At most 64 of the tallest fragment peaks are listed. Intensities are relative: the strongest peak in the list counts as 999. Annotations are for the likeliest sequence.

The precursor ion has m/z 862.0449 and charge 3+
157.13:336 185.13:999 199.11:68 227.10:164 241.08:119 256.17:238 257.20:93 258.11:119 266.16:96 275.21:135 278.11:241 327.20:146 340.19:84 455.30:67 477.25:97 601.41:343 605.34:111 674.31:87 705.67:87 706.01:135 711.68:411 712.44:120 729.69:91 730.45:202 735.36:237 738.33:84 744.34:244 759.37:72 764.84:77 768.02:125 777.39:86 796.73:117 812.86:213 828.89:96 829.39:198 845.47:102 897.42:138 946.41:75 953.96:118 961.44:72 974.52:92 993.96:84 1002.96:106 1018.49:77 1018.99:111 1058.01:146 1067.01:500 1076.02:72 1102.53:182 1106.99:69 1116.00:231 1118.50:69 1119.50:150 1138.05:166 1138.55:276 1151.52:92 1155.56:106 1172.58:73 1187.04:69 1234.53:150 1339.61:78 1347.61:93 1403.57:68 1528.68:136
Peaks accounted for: 275.21 is y_2; 601.41 is y_5; 730.45 is y_6; 845.47 is y_7; 974.52 is y_8; 185.13 is b_2; 256.17 is b_3; 257.20 is y_2-18; 712.44 is y_6-18; 1172.58 is y_10-98; 946.41 is y_16-98^2; 1002.96 is y_17-98^2; 1116.00 is y_19-98^2; 1151.52 is y_20-98^2; 1187.04 is y_21-98^2; 157.13 is a_2; 829.39 is precursor-98^3; 327.20 is int(PTK); 340.19 is int(PEL); 455.30 is int(PTKK); 477.25 is int(PELH); 605.34 is int(PELHK)
Leading candidate: IAAPELHKGDS[Phospho]DS[Phospho]EEDEPTKKK (prob. 99%)
Formula: C102H168N28O46P2
Theoretical neutral mass: 2583.1143 Da
Backbone bonds with an ion: 7 of 21
Observed mass: 2583.113 Da
Order not fixed by the main ion series: I1-A2, P4-E14, P18-K20

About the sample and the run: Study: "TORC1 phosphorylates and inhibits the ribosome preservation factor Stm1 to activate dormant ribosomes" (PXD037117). The study's record names Saccharomyces cerevisiae and Homo sapiens. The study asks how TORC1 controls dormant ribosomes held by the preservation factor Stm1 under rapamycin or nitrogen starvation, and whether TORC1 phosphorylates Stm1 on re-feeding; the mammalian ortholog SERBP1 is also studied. Conditions of this sample: extract: phosphopeptides (Fe(III)-IMAC enrichment). Mass spectrometer used: Orbitrap Fusion Lumos.